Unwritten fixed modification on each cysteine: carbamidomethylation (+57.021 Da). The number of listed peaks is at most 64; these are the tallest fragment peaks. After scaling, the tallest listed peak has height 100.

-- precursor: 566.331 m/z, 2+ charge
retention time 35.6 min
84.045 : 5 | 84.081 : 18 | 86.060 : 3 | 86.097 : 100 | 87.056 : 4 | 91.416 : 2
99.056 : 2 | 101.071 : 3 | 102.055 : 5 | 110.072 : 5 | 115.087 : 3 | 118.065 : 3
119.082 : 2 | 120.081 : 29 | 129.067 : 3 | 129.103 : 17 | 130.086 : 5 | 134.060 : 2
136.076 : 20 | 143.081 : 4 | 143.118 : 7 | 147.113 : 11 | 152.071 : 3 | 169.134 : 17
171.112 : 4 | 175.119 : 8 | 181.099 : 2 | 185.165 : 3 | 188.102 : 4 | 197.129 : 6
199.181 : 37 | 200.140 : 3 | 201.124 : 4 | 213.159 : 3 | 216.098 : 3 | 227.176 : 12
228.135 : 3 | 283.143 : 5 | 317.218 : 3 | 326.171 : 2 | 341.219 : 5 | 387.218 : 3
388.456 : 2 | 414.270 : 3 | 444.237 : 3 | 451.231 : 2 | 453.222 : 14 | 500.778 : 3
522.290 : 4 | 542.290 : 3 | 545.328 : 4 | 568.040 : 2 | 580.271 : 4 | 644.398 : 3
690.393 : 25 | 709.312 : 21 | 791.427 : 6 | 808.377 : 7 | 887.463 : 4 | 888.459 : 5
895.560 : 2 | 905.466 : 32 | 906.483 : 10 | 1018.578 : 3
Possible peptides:
#1 ILNTPASFIR - 0.95
Chemical formula: C52H86N14O14
Theoretical neutral mass: 1130.6448 Da
Matched intensity: 46%
Measured neutral mass: 1130.647 Da
Peaks accounted for: imm L/I 86.097 | a2 199.181 | imm F 120.081 | y6 690.393 | b2 227.176 | y1 175.119 | b3 341.219 | y8-NH3 888.459 | imm N 87.056 | NT-CO internal 188.102 | b5-NH3 522.290 | NT internal 216.098 | y9 1018.578 | y7-H2O²⁺ 387.218 | LN-CO internal 200.140 | y9-H2O²⁺ 500.778 | LN internal 228.135 | y8-H2O²⁺ 444.237

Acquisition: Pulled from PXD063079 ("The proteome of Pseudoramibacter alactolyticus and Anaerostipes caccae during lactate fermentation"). Organisms in this study: Anaerostipes caccae and Pseudoramibacter alactolyticus. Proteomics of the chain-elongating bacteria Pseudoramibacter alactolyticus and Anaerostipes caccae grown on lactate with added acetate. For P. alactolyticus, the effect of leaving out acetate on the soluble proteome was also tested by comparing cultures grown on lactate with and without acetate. Recorded for this sample: material: cells; time: mid-exponential phase. Enzyme: trypsin. Instrument: Q Exactive, HCD.